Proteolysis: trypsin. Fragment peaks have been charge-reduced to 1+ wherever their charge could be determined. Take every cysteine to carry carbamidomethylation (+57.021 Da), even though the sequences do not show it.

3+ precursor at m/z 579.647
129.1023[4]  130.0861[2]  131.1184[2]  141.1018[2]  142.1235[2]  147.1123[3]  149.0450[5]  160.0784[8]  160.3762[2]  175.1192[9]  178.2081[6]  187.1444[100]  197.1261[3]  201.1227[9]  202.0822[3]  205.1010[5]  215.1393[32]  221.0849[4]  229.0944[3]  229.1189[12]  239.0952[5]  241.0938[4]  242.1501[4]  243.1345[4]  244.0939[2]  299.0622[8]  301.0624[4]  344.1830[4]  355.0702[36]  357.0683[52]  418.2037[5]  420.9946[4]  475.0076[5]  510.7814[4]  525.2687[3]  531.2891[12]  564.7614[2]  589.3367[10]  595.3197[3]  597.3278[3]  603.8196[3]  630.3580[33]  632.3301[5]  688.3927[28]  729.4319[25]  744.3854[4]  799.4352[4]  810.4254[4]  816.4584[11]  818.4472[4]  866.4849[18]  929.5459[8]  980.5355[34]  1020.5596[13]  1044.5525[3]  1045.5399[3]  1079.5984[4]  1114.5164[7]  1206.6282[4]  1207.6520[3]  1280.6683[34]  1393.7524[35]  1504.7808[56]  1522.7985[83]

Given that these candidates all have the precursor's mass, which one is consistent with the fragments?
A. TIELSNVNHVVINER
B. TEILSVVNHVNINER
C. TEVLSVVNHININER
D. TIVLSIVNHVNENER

Candidate A: TIELSNVNHVVINER.

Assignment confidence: 99%
Peak identities: {"y1": 175.1192, "a2": 187.1444, "b2-H2O": 197.1261, "int LS": 201.1227, "int SN": 202.0822, "b2": 215.1393, "int IE": 243.1345, "int NE": 244.0939, "b3": 344.1830, "y3": 418.2037, "y4": 531.2891, "b11-NH3^2": 595.3197, "y10^2": 597.3278, "b11^2": 603.8196, "y5": 630.3580, "y11-NH3^2": 632.3301, "y6": 729.4319, "y14^2": 818.4472, "y7": 866.4849, "y8": 980.5355, "y9": 1079.5984, "b11": 1206.6282, "y11": 1280.6683, "y12": 1393.7524, "y13-H2O": 1504.7808, "y13": 1522.7985}